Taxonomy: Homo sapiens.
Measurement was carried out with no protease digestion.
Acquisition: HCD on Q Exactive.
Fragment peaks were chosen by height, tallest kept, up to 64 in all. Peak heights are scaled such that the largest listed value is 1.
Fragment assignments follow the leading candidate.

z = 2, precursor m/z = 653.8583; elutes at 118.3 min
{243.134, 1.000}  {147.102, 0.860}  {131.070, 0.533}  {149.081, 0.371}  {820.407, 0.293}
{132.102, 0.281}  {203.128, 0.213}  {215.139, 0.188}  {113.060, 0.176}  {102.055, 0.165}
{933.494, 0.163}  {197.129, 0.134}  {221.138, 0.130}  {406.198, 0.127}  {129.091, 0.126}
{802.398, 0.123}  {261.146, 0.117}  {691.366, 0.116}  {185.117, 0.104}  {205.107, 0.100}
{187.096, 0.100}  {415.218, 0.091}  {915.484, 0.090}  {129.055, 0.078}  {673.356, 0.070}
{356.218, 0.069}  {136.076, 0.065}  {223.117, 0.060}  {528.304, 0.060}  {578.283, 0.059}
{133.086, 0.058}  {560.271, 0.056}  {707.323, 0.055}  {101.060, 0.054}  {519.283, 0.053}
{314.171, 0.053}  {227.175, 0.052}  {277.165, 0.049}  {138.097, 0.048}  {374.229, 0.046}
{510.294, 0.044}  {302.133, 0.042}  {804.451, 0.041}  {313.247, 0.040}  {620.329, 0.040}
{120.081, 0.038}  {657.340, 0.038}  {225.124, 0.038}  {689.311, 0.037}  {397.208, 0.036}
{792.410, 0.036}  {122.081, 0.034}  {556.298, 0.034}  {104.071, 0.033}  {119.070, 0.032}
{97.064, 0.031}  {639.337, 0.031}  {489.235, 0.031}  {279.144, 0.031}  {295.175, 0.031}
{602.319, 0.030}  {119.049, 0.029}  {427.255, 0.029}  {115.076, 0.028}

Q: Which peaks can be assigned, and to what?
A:
- 243.134: b2
- 820.407: b7
- 132.102: y1
- 215.139: a2
- 102.055: imm E
- 933.494: b8
- 406.198: b3
- 802.398: b7-H2O
- 261.146: y2
- 691.366: b6
- 415.218: internal LTAE
- 915.484: b8-H2O
- 673.356: b6-H2O
- 356.218: y3-H2O
- 136.076: imm Y
- 519.283: b4
- 314.171: internal AEI
- 374.229: y3
- 302.133: internal TAE
- 620.329: b5
- 225.124: b2-H2O
- 792.410: a7
- 602.319: b5-H2O
- 427.255: internal AEIL

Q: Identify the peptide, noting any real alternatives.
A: LEYLTAEILEL
How sure: 99%

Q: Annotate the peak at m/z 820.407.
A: Peak at m/z 820.407, assigned b7: the first 7 residues (LEYLTAE), charge 1+.